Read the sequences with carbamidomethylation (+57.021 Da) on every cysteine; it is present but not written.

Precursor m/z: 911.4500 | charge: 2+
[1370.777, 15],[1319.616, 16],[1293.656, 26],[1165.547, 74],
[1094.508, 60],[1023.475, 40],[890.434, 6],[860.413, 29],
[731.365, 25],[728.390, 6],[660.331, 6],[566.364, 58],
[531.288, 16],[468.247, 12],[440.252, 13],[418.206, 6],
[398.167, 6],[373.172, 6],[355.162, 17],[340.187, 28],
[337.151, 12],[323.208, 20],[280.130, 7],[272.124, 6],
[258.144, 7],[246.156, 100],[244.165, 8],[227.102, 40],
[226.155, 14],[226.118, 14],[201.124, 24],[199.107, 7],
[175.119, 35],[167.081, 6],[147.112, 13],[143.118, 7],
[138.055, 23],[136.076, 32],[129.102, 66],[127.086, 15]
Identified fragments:
136.076,immonium Y
175.119,y1
246.156,y2
258.144,int. SGI
272.124,b2
398.167,b4-H2O
418.206,y4
531.288,y5
660.331,y6
728.390,b7
731.365,y7
860.413,y8
1023.475,y9
1094.508,y10
1165.547,y11
1293.656,y12
First choice: (carb)-EVSGIKAAYEAELGDAR [99%]
PTMs: carbamylation on the N-terminus
Molecular formula: C77H124N22O29
Precursor mass error: -2.7 ppm
Matched intensity: 51%
Stretches of unproven order: E1-V2, S3-I5, G14-D15

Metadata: organism=Homo sapiens. The sample: material: lung tissue; clinical group: lung squamous cell carcinoma tumor; method: label-free LC-MS/MS, Q Exactive, basic reversed-phase fractionation; fraction: bRPLC fraction 06. Enzyme used for proteolysis: trypsin. The spectra were recorded with HCD fragmentation.